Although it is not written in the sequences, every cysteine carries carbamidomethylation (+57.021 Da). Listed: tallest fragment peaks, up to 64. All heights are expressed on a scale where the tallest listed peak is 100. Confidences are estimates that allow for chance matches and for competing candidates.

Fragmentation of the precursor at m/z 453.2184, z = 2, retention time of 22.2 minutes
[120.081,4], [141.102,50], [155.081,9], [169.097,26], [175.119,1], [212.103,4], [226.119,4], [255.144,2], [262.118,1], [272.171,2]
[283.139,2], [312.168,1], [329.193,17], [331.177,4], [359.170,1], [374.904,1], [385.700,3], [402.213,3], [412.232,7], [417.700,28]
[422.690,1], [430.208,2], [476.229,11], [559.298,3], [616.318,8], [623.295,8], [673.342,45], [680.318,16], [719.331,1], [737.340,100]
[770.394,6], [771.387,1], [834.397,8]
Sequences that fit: {"APGGFM[+15.9949]GPR": "confident"}
Elemental formula: C39H60N12O11S
From protein: Connector enhancer of kinase suppressor of ras 1 (CNKSR1, Q969H4)
Labelled peaks:
120.081 immonium F
141.102 a2+
155.081 internal-PG
169.097 b2+
175.119 y1+
212.103 internal-PGG
226.119 b3+
255.144 y2-NH3+
262.118 internal-GGF
272.171 y2+
283.139 b4+
312.168 y3-NH3+
329.193 y3+
359.170 internal-PGGF
385.700 y8-CH4SO++
402.213 a5+
412.232 y4-CH4SO+
417.700 y8++
430.208 b5+
476.229 y4+
559.298 y5-CH4SO+
616.318 y6-CH4SO+
623.295 y5+
673.342 y7-CH4SO+
680.318 y6+
737.340 y7+
770.394 y8-CH4SO+
834.397 y8+

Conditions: The sample was prepared from Homo sapiens. Protein cleavage by trypsin. The experiment used HCD for fragmentation.